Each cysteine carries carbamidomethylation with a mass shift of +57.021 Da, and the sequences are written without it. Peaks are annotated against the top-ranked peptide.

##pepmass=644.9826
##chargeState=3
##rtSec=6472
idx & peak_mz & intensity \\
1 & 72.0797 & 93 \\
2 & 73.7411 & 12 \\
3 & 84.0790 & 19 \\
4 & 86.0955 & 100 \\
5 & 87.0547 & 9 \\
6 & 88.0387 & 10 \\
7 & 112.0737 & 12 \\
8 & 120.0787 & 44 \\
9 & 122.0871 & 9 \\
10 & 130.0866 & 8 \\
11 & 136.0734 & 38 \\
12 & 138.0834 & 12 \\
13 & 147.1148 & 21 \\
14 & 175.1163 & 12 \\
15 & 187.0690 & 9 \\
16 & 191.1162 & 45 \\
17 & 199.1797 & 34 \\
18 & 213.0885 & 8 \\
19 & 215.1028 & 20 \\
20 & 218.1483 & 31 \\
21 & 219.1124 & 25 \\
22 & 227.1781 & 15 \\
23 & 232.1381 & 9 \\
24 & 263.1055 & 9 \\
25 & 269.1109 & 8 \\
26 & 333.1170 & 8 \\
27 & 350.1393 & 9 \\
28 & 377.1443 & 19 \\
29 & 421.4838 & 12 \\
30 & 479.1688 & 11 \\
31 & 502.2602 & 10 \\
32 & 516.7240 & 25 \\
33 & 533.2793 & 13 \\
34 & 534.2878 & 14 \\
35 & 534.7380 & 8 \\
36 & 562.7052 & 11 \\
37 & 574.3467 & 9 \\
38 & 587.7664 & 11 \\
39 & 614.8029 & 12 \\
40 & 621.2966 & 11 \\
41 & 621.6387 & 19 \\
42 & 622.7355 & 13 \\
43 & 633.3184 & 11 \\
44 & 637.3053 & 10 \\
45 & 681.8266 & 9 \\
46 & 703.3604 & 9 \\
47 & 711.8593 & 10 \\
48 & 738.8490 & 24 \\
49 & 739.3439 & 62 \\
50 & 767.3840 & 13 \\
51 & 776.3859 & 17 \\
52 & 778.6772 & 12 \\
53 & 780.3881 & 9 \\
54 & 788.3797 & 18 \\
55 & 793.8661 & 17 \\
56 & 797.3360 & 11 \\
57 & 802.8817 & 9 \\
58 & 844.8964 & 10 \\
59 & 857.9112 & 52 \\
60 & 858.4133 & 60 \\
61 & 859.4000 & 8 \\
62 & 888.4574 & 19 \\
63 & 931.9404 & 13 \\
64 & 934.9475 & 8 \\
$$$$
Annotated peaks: -
Top hit: no confident match
Neutral mass: 1931.926 Da

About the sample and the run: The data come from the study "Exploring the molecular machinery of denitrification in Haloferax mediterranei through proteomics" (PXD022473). Sample source (organism): Haloferax mediterranei ATCC 33500. Sample conditions: strain: R-4 (ATCC 33500); material: membrane fraction (detergent micelles); genotype: wild type; treatment: anaerobic with 50 mM nitrate (denitrifying); time: 6 days anaerobic incubation; medium: 20% salt water with 0.5% yeast extract; extract: Triton X-100 solubilised membrane proteins; method: reversed-phase peptide LC, positive ESI QTOF, Auto MS/MS. The peptides result from digestion with trypsin. Fragmented by CID.